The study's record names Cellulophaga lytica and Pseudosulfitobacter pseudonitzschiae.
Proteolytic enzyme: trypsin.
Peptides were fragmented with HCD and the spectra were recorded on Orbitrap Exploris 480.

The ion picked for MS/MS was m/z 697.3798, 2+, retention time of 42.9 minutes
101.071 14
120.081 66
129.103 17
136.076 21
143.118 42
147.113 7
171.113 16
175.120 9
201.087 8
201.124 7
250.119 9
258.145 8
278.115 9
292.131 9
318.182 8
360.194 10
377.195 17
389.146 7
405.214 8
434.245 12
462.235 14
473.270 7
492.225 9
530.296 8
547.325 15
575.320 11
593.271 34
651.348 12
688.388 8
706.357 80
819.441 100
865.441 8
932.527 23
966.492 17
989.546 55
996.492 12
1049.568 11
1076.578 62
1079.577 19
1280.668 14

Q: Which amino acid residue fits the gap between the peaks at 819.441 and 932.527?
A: Gap 113.086: leucine or isoleucine (L/I), residue mass 113.084.

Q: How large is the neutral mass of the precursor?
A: 1392.745 Da = 2 × (m/z − 1.00728).

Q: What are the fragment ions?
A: y1 175.120; y3 377.195; y4 492.225; y5 593.271; y6 706.357; y7 819.441; y8 932.527; y9 989.546; y10 1076.578; y12 1280.668; b2 171.113; b3 318.182; b4 405.214; b5 462.235; b6 575.320; a2 143.118; a6 547.325; int(SGL) 258.145; int(GFS) 292.131; immonium F 120.081

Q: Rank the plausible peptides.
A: LGFSGLIITDAMR
Posterior probability: 99%
Competing matches: none in contention

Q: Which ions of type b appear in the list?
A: b2, b3, b4, b5 and b6.

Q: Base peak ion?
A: For m/z 819.441, the assignment is y7: the last 7 residues (IITDAMR), charge 1+.